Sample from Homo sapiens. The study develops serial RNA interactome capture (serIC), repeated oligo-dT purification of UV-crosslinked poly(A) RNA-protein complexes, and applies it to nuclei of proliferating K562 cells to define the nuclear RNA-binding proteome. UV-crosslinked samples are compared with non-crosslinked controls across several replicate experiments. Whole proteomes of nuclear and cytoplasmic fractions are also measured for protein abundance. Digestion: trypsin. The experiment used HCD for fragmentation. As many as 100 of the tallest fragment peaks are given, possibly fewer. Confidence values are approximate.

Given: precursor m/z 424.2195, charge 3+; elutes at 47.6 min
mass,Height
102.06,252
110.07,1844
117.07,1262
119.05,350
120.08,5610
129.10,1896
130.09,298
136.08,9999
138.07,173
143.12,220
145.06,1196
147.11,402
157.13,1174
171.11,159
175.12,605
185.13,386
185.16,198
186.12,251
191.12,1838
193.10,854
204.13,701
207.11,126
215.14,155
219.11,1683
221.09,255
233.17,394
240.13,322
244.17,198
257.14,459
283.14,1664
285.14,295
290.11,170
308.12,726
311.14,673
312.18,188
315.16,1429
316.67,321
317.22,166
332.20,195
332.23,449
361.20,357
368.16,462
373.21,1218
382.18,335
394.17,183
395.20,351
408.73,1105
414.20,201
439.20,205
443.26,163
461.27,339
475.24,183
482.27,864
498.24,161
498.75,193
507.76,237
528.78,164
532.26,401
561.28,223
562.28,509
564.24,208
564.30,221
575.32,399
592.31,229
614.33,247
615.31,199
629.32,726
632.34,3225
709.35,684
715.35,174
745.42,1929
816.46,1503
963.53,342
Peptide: SGYFALGNEKGK (99%)
Modifications: none
Calculated monoisotopic mass: 1269.6354 Da
Mass error: +1.0 ppm
Share of listed intensity explained: 79%
Backbone bonds with an ion: 11 of 11
Stretches of unproven order: none
Matched peaks:
mz,ion
102.06,imm. E
117.07,a(2)
120.08,imm. F
129.10,y(1)-H2O
130.09,y(1)-NH3
136.08,imm. Y
143.12,internal-LG-CO
145.06,b(2)
147.11,y(1)
157.13,internal-AL-CO
171.11,internal-LG
185.13,internal-AL
186.12,y(2)-H2O
191.12,internal-FA-CO
193.10,internal-GY-CO
204.13,y(2)
219.11,internal-FA
221.09,internal-GY
283.14,internal-YF-CO
290.11,b(3)-H2O
308.12,b(3)
311.14,internal-YF
316.67,y(6)²⁺
332.20,internal-FAL
332.23,y(3)
368.16,internal-GYF
373.21,y(7)²⁺
382.18,internal-YFA
408.73,y(8)²⁺
414.20,internal-LGNE
439.20,internal-GYFA
443.26,y(4)-H2O
461.27,y(4)
482.27,y(9)²⁺
575.32,y(5)
592.31,y(11)²⁺
614.33,y(6)-H2O
615.31,y(6)-NH3
632.34,y(6)
745.42,y(7)
816.46,y(8)
963.53,y(9)